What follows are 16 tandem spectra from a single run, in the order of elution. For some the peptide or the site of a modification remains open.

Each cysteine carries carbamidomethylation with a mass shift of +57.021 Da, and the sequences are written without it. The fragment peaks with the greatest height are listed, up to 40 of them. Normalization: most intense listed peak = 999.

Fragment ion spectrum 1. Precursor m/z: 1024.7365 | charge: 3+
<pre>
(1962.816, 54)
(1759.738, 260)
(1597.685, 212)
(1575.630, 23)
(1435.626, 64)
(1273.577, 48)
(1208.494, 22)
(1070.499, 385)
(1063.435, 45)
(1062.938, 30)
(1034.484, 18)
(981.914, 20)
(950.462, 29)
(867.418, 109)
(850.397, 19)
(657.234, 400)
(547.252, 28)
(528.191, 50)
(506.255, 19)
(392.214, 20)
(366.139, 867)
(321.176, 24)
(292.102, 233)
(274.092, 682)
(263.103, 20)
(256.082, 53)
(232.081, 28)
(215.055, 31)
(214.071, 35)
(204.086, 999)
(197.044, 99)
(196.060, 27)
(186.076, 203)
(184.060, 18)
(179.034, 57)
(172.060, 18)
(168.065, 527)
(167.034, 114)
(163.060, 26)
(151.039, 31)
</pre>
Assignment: DFVN[Glycan:HexNAc4Hex5NeuAc2]ASSK (confidence 90%)
Chemical formula: C121H194N16O75
Cleavages seen: 4 of 7
Measured neutral mass: 3071.188 Da
Identified fragments: 168.07 (oxonium HexNAc-2H2O), 186.08 (oxonium HexNAc-H2O), 204.09 (oxonium HexNAc), 263.10 (b2), 274.09 (oxonium NeuAc-H2O), 292.10 (oxonium NeuAc), 321.18 (y3), 366.14 (oxonium HexHexNAc), 392.21 (y4), 506.26 (y5), 528.19 (oxonium Hex2HexNAc), 547.25 (b5), 657.23 (oxonium HexHexNAcNeuAc), 867.42 (Y0), 1070.50 (Y1), 1273.58 (Y2), 1435.63 (Y3), 1597.69 (Y4), 1759.74 (Y5)

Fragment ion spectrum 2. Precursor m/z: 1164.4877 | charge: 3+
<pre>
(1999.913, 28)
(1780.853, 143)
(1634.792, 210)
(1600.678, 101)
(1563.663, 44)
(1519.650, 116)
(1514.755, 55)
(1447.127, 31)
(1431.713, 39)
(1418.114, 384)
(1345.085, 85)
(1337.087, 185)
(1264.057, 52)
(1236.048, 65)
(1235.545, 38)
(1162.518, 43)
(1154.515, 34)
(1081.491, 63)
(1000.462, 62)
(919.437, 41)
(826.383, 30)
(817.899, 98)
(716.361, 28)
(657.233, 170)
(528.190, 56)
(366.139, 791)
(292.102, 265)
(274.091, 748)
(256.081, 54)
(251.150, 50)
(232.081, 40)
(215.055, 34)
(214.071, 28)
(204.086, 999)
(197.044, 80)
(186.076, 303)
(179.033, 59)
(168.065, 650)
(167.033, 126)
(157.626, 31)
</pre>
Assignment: IHQN[Glycan:HexNAc4Hex5Fuc1NeuAc1]ITYQVCR (confidence 90%)
Chemical formula: C140H227N25O75S
Cleavages seen: 2 of 10
Measured neutral mass: 3490.441 Da
Identified fragments: 168.07 (oxonium HexNAc-2H2O), 186.08 (oxonium HexNAc-H2O), 204.09 (oxonium HexNAc), 251.15 (b2), 274.09 (oxonium NeuAc-H2O), 292.10 (oxonium NeuAc), 366.14 (oxonium HexHexNAc), 528.19 (oxonium Hex2HexNAc), 657.23 (oxonium HexHexNAcNeuAc), 716.36 (Y0 2+), 817.90 (Y1 2+), 826.38 (y6), 919.44 (Y2 2+), 1000.46 (Y3 2+), 1081.49 (Y4 2+), 1162.52 (Y5 2+), 1431.71 (Y0), 1634.79 (Y1), 1780.85 (Y1+Fuc), 1999.91 (Y3)

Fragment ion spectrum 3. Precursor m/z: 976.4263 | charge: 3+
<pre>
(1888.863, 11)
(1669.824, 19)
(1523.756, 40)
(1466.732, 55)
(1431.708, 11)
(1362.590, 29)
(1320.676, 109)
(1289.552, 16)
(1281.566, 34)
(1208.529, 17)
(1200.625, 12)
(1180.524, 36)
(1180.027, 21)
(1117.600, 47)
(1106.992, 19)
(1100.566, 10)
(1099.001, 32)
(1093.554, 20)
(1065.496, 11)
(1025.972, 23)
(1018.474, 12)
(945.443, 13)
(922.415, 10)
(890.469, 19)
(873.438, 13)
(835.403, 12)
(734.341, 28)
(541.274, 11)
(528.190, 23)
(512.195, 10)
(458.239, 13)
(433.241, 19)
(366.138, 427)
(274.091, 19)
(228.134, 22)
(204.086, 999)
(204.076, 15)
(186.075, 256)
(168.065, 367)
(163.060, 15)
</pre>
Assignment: VQPFN[Glycan:HexNAc5Hex4Fuc1]VTQGK (confidence 90%)
Chemical formula: C120H195N19O64
Cleavages seen: 2 of 9
Measured neutral mass: 2926.257 Da
Identified fragments: 168.07 (oxonium HexNAc-2H2O), 186.08 (oxonium HexNAc-H2O), 204.09 (oxonium HexNAc), 228.13 (b2), 366.14 (oxonium HexHexNAc), 433.24 (y4), 458.24 (int. PFNV), 512.20 (oxonium HexHexNAcFuc), 528.19 (oxonium Hex2HexNAc), 835.40 (Y2+Fuc 2+), 873.44 (y8-NH3), 890.47 (y8), 1117.60 (Y0), 1320.68 (Y1), 1466.73 (Y1+Fuc), 1523.76 (Y2), 1669.82 (Y2+Fuc)

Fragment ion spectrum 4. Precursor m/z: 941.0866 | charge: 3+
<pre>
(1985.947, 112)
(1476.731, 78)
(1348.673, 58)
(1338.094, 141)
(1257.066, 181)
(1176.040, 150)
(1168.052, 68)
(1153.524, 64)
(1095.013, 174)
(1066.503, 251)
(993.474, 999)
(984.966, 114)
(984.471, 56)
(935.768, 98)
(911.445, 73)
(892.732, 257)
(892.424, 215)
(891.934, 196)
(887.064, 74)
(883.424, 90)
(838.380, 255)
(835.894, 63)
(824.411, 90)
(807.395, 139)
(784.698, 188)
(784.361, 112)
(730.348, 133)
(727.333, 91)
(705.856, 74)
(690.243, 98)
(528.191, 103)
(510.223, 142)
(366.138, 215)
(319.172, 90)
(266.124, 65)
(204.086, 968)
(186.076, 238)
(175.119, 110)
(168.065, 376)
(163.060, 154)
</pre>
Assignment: WWHQQTN[Glycan:HexNAc2Hex3Fuc1]ATQEVVR (confidence 90%)
Chemical formula: C119H181N27O52
Cleavages seen: 4 of 13
Measured neutral mass: 2820.238 Da
Identified fragments: 168.07 (oxonium HexNAc-2H2O), 175.12 (y1), 186.08 (oxonium HexNAc-H2O), 204.09 (oxonium HexNAc), 266.12 (int. HQ), 366.14 (oxonium HexHexNAc), 510.22 (b3), 528.19 (oxonium Hex2HexNAc), 705.86 (y12 2+), 730.35 (Y2 3+), 784.36 (Y3 3+), 784.70 (Y3 3+ isotope), 838.38 (Y4 3+), 891.93 (Y0 2+), 993.47 (Y1 2+), 1066.50 (Y1+Fuc 2+), 1095.01 (Y2 2+), 1153.52 (b9), 1168.05 (Y2+Fuc 2+), 1176.04 (Y3 2+), 1257.07 (Y4 2+), 1338.09 (Y5 2+), 1985.95 (Y1)

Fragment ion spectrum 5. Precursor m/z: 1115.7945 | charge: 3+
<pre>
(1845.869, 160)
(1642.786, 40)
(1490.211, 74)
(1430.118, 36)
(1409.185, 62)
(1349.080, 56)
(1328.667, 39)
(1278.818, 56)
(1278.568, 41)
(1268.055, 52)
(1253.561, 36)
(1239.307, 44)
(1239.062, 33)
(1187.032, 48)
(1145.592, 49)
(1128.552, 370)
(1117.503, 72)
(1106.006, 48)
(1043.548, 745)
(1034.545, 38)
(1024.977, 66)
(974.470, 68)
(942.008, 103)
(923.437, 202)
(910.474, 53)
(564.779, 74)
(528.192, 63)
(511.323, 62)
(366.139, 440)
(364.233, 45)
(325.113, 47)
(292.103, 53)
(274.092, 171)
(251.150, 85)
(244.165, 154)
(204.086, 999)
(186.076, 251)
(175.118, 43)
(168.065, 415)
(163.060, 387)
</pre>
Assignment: ENATVPENEEEIIR carrying about 1703 Da of N-glycan of unsettled composition (confidence 90%)
Measured neutral mass: 3344.362 Da
Identified fragments: 168.07 (oxonium HexNAc-2H2O), 175.12 (y1), 186.08 (oxonium HexNAc-H2O), 204.09 (oxonium HexNAc), 366.14 (oxonium HexHexNAc), 528.19 (oxonium Hex2HexNAc), 564.78 (y9 2+), 923.44 (Y1 2+), 1024.98 (Y2 2+), 1106.01 (Y3 2+), 1128.55 (y9), 1187.03 (Y4 2+), 1268.06 (Y5 2+), 1328.67 (y11), 1642.79 (Y0), 1845.87 (Y1)

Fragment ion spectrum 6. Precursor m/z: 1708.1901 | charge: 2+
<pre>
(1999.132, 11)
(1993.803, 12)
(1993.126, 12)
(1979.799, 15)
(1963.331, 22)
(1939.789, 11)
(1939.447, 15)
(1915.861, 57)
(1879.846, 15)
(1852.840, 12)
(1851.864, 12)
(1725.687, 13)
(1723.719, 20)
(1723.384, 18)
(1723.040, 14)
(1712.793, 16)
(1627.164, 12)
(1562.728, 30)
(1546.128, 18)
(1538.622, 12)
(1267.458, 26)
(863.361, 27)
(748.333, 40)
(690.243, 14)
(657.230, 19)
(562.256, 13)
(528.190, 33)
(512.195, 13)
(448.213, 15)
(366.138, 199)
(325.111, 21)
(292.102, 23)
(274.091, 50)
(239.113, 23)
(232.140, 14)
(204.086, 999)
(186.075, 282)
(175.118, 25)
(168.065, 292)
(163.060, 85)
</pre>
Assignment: no peptide assigned
Measured neutral mass: 3414.366 Da

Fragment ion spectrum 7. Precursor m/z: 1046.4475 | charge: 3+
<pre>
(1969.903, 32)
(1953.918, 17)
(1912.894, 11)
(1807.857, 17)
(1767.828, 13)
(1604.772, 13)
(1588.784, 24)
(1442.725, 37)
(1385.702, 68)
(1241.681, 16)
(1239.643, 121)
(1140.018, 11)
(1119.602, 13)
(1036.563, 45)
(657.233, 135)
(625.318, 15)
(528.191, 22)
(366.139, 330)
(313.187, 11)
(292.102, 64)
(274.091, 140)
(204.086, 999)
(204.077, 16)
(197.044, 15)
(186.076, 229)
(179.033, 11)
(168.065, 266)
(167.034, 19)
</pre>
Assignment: VVN[Glycan:HexNAc5Hex4Fuc1NeuAc1]VSDLYK (confidence 90%)
Chemical formula: C128H209N17O72
Cleavages seen: 2 of 8
Measured neutral mass: 3136.321 Da
Identified fragments: 168.07 (oxonium HexNAc-2H2O), 186.08 (oxonium HexNAc-H2O), 204.09 (oxonium HexNAc), 274.09 (oxonium NeuAc-H2O), 292.10 (oxonium NeuAc), 313.19 (b3), 366.14 (oxonium HexHexNAc), 528.19 (oxonium Hex2HexNAc), 625.32 (y5), 657.23 (oxonium HexHexNAcNeuAc), 1036.56 (Y0), 1239.64 (Y1), 1385.70 (Y1+Fuc), 1442.73 (Y2), 1588.78 (Y2+Fuc), 1604.77 (Y3)

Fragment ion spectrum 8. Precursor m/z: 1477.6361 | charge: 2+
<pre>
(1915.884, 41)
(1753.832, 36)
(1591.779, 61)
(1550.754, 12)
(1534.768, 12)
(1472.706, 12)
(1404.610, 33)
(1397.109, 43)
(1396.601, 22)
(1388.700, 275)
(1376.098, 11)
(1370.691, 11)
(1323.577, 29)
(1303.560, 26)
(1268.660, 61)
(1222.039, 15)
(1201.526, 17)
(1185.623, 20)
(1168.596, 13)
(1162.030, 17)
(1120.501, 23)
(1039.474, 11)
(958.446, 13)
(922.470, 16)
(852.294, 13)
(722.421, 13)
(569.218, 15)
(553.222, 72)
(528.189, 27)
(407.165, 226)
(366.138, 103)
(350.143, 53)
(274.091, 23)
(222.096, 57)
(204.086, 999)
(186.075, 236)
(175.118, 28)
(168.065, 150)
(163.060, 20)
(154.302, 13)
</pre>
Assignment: SYN[Glycan:HexNAc4Hex5Fuc1]VTSVLFR (confidence 90%)
Chemical formula: C122H196N18O65
Cleavages seen: 2 of 9
Measured neutral mass: 2953.258 Da
Identified fragments: 168.07 (oxonium HexNAc-2H2O), 175.12 (y1), 186.08 (oxonium HexNAc-H2O), 204.09 (oxonium HexNAc), 366.14 (oxonium HexHexNAc), 528.19 (oxonium Hex2HexNAc), 722.42 (y6), 958.45 (Y4 2+), 1039.47 (Y5 2+), 1185.62 (Y0), 1388.70 (Y1), 1534.77 (Y1+Fuc), 1591.78 (Y2), 1753.83 (Y3), 1915.88 (Y4)

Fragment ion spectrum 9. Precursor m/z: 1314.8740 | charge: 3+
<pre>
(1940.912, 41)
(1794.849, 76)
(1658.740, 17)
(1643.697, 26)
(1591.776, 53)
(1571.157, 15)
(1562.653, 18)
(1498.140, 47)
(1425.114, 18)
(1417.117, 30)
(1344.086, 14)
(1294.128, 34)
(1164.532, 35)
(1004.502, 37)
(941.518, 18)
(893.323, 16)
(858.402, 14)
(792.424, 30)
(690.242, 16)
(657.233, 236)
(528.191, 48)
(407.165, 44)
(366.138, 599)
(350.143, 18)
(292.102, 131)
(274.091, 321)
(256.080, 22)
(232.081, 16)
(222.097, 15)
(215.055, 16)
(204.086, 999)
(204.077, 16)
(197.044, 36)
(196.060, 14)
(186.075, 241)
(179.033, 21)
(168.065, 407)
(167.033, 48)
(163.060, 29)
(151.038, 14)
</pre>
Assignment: N[Glycan:HexNAc4Hex5Fuc1NeuAc2]LTVCPDGALFEQK (confidence 90%)
Chemical formula: C159H256N24O88S
Cleavages seen: 3 of 13
Measured neutral mass: 3941.600 Da
Identified fragments: 168.07 (oxonium HexNAc-2H2O), 186.08 (oxonium HexNAc-H2O), 204.09 (oxonium HexNAc), 274.09 (oxonium NeuAc-H2O), 292.10 (oxonium NeuAc), 366.14 (oxonium HexHexNAc), 528.19 (oxonium Hex2HexNAc), 657.23 (oxonium HexHexNAcNeuAc), 792.42 (y7), 1004.50 (y9), 1164.53 (y10), 1591.78 (Y0), 1794.85 (Y1), 1940.91 (Y1+Fuc)

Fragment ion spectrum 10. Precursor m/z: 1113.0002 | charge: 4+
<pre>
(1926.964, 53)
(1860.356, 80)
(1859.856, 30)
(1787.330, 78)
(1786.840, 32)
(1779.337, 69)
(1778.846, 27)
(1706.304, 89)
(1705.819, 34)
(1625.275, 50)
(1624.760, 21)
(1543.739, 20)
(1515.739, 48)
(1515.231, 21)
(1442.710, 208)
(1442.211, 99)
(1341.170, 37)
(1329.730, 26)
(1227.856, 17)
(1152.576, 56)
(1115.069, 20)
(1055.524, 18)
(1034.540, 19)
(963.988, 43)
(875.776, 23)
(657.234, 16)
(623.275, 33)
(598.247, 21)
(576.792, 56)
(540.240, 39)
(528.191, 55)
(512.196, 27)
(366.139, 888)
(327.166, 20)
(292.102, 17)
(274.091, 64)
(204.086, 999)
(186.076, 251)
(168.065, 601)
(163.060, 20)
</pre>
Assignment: no peptide assigned
Measured neutral mass: 4447.972 Da

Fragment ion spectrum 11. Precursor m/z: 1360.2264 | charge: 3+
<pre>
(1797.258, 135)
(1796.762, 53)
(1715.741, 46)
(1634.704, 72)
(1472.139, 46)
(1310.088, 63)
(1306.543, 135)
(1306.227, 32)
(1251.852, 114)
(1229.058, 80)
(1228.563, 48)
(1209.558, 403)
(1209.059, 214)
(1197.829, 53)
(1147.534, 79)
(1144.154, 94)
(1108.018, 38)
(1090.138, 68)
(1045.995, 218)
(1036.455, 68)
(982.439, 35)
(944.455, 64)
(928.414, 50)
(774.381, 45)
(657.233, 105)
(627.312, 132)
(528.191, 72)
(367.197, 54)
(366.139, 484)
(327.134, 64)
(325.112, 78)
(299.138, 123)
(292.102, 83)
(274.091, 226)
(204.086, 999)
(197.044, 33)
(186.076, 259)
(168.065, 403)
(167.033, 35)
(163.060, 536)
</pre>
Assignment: no reliable match
Measured neutral mass: 4077.657 Da

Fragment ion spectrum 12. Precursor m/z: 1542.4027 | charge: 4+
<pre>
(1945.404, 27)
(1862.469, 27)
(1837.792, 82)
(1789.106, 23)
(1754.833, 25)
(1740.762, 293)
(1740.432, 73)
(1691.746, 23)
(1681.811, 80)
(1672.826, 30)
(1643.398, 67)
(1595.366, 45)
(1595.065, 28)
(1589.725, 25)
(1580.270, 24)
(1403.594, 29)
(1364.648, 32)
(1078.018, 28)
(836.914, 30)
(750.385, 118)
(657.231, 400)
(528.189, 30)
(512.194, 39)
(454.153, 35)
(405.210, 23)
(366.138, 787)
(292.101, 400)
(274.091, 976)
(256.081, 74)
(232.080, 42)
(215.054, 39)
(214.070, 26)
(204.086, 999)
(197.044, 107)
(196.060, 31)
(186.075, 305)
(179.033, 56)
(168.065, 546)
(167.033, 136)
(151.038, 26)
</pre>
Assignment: no confident match
Measured neutral mass: 6165.582 Da

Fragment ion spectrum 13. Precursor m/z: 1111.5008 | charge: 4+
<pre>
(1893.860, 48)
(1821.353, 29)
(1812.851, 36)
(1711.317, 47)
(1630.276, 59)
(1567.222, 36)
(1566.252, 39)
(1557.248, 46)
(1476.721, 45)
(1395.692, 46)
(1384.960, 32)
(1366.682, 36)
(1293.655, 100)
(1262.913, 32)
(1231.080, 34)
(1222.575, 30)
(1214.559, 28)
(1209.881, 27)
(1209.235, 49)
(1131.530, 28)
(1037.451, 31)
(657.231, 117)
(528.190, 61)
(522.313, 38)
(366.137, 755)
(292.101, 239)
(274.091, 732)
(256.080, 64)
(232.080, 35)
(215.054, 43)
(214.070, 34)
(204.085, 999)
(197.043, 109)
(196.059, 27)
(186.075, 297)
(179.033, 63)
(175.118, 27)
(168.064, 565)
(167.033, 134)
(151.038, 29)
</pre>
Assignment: unidentified
Measured neutral mass: 4441.974 Da

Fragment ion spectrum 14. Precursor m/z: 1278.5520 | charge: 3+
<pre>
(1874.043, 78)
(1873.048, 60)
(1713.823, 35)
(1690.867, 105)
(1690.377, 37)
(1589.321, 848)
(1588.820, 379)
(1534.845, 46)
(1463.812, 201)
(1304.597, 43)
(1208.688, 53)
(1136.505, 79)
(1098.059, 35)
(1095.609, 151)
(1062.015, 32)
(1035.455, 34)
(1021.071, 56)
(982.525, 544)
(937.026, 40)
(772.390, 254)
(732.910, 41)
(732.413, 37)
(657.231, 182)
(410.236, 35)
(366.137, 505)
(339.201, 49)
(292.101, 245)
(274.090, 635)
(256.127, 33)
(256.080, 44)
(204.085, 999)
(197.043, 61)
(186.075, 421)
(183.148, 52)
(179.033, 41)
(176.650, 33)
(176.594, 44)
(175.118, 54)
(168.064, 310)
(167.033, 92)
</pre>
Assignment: unknown
Measured neutral mass: 3832.634 Da

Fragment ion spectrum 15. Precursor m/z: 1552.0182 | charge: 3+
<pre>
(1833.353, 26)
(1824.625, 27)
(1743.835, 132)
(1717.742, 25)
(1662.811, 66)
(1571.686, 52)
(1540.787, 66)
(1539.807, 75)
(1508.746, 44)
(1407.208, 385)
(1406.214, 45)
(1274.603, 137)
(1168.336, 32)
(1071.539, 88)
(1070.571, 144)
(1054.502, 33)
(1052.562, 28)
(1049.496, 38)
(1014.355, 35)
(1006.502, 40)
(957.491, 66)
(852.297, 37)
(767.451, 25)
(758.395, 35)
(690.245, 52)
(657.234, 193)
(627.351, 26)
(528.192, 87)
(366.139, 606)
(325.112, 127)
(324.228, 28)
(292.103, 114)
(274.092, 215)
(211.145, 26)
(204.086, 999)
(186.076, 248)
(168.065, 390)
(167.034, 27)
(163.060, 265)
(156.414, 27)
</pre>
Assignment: MATPLLMQALPMGALPQGPMQNATK, glycosylated (about 2044 Da of glycan, composition uncertain) (confidence 90%)
Measured neutral mass: 4653.033 Da
Identified fragments: 168.07 (oxonium HexNAc-2H2O), 186.08 (oxonium HexNAc-H2O), 204.09 (oxonium HexNAc), 211.15 (int. PL), 274.09 (oxonium NeuAc-H2O), 292.10 (oxonium NeuAc), 324.23 (int. PLL), 366.14 (oxonium HexHexNAc), 528.19 (oxonium Hex2HexNAc), 627.35 (b6), 657.23 (oxonium HexHexNAcNeuAc), 758.40 (b7), 957.49 (b9), 1052.56 (b10-H2O), 1054.50 (y10-NH3), 1070.57 (b10), 1071.54 (y10), 1407.21 (Y1 2+), 1508.75 (Y2 2+), 1539.81 (b15), 1540.79 (y15)

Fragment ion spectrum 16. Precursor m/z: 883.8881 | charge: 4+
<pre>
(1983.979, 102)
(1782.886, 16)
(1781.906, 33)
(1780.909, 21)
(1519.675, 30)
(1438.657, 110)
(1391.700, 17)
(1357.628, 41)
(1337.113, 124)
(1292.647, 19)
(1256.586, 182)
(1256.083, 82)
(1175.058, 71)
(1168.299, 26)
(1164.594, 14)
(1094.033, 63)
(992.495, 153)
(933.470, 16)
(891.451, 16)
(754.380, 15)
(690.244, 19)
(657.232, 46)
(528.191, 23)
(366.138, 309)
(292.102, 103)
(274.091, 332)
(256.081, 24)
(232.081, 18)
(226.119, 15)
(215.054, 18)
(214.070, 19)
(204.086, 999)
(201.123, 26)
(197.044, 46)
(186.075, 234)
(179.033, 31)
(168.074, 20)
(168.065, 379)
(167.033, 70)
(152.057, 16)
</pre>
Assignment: DLQSLEDILHQVEN[Glycan:HexNAc4Hex4NeuAc1]K (confidence 90%)
Chemical formula: C143H234N26O76
Cleavages seen: 4 of 14
Measured neutral mass: 3531.523 Da
Identified fragments: 168.07 (oxonium HexNAc-2H2O), 186.08 (oxonium HexNAc-H2O), 201.12 (a2), 204.09 (oxonium HexNAc), 274.09 (oxonium NeuAc-H2O), 292.10 (oxonium NeuAc), 366.14 (oxonium HexHexNAc), 528.19 (oxonium Hex2HexNAc), 657.23 (oxonium HexHexNAcNeuAc), 754.38 (y6), 992.50 (Y1 2+), 1094.03 (Y2 2+), 1164.59 (b10), 1175.06 (Y3 2+), 1256.08 (Y4 2+), 1256.59 (Y4 2+ isotope), 1292.65 (b11), 1337.11 (Y5 2+), 1391.70 (b12), 1780.91 (Y0), 1781.91 (Y0 isotope), 1983.98 (Y1)

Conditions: Cleaved with trypsin. Fragmented by HCD.